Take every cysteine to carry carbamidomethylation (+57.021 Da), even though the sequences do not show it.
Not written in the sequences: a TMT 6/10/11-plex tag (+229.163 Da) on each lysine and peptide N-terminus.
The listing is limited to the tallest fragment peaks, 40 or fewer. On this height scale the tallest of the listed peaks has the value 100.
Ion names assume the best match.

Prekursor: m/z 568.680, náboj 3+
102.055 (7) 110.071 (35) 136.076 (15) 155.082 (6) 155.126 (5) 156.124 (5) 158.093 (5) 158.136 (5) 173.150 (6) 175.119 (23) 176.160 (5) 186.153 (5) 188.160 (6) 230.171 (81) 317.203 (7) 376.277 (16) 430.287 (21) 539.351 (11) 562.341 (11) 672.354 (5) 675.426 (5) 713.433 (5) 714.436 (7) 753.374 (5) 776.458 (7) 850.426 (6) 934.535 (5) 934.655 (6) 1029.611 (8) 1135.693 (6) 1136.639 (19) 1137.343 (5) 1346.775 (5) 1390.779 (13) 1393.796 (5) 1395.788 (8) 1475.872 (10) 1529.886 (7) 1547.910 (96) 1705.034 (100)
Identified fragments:
y1	376.277
y3	562.341
y4	675.426
b5	672.354
b6	1029.611
imm(E)	102.055
intact tag	230.171
Interpretation: GGQAEKLGEK
Reliability: strong
Mods: only the fixed ones; Elemental formula: C66[13C]12H133N16[15N]3O22; Intensity explained: 22%; Backbone bonds with an ion: 4 of 9

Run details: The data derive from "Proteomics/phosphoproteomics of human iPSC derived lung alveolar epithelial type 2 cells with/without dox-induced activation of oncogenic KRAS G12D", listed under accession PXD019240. The specimen is from Homo sapiens. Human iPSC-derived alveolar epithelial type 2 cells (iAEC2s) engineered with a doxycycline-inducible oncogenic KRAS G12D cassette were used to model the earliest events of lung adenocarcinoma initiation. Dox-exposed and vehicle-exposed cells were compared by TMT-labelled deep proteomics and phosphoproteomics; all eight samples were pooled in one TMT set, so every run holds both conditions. Sample conditions: strain: iPSC line with NKX2-1 GFP and SFTPC tdTomato reporters; material: iPSC-derived alveolar epithelial type 2 cells; genotype: doxycycline-inducible KRAS G12D in AAVS1; extract: whole proteome; tmt mix: doxycycline vs vehicle. Proteins were digested with trypsin. Measurements were performed with Q Exactive HF-X as the instrument. Charge deconvolution was applied to those fragments whose charge was readable.